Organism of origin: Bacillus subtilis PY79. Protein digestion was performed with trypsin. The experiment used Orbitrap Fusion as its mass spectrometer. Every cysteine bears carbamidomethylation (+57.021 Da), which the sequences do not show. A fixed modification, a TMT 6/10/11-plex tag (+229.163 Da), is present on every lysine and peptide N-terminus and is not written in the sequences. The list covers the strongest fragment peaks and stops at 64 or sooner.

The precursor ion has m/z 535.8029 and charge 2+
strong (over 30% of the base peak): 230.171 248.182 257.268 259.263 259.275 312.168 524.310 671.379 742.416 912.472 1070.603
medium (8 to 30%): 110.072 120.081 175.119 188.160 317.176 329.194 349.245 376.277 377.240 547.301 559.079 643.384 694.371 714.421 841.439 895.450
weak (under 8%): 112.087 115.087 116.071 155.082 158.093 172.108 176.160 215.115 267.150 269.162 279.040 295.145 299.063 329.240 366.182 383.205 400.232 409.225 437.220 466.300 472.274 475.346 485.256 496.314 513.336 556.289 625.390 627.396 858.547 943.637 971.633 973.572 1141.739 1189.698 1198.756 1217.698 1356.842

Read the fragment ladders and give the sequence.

Precursor at m/z 535.8029 and 2+, hence neutral mass 1069.591 Da.

Beginning at water plus a proton (19.018), read the y ions from the C-terminus:
y1 175.119: +156.101 = R
y3 329.194: +154.075 = maybe G + P; order not shown
y4 400.232: +71.038 = A
y5 547.301: +147.069 = F
y6 694.371: +147.070 = F
End of the y ladder to MH+: 376.23 = F with the terminal +229.16

b ladder, starting at 1.007 for a proton, read from the N-terminus:
b1 377.240: +376.233 = F with the terminal +229.16
b2 524.310: +147.070 = F
b3 671.379: +147.069 = F
b4 742.416: +71.037 = A
What remains between the final b ion and the whole peptide (MH+, less water)? 310.17 = an unresolved gap

Partial sequence: FFFA<154.075>R.

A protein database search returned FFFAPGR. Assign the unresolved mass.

The gap of 154.075 is PG, calculated 154.074.
The whole peptide comes to 1069.591 Da, against 1069.591 measured.

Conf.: 0.99
Interpreted peaks: 1070.603 [p], 230.171 [whole tag], 671.379 [b3], 312.168 [y3-NH3], 524.310 [b2], 742.416 [b4], 694.371 [y6], 175.119 [y1], 377.240 [b1], 329.194 [y3], 643.384 [a3], 120.081 [immonium F], 349.245 [a1], 547.301 [y5], 714.421 [a4], 400.232 [y4], 496.314 [a2], 383.205 [y4-NH3], 158.093 [y1-NH3], 215.115 [y2-NH3], 366.182 [int(FFA)], 112.087 [immonium R-NH3]